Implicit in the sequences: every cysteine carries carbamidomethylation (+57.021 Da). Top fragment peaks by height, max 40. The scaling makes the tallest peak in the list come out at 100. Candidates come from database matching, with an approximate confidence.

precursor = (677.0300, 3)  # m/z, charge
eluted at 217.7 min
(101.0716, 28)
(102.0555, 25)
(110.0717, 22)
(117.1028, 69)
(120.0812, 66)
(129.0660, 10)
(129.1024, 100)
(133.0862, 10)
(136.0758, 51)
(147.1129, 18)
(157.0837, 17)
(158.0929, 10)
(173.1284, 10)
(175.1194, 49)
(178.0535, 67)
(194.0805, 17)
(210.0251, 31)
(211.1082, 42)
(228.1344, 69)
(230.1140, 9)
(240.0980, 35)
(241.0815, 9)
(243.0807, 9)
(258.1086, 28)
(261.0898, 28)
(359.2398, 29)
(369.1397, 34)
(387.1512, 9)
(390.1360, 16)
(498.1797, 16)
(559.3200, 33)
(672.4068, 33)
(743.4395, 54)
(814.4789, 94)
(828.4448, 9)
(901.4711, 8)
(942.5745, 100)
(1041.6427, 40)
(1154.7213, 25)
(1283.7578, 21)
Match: VQEQEMELVKAALAEALR via the M+1 peak (leaning) / VQEQ[Deamidated]EMELVKAALAEALR (doubtful)
Species: Homo sapiens | Observed mass: 2028.068 Da (M+1 peak)
Ions assigned for the leading candidate:
- 942.5745: y(9)
- 814.4789: y(8)
- 228.1344: b(2)
- 743.4395: y(7)
- 175.1194: y(1)
- 211.1082: b(2)-NH3
- 1041.6427: y(10)
- 240.0980: QE-H2O internal
- 369.1397: EQE-H2O internal
- 672.4068: y(6)
- 559.3200: y(5)
- 359.2398: y(3)
- 101.0716: immonium Q
- 261.0898: EM internal
- 258.1086: QE internal
- 102.0555: immonium E
- 1154.7213: y(11)
- 1283.7578: y(12)
- 390.1360: EME internal
- 158.0929: y(1)-NH3
- 230.1140: QE-CO internal
- 387.1512: EQE internal
- 243.0807: EM-H2O internal

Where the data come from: Sample source (organism): Homo sapiens. Recorded for this sample: material: peripheral blood mononuclear cells; treatment: inflammatory stimulation plus dexamethasone; extract: cytoplasmic proteins. Proteolysis was carried out with trypsin. Fragment ions were generated by HCD.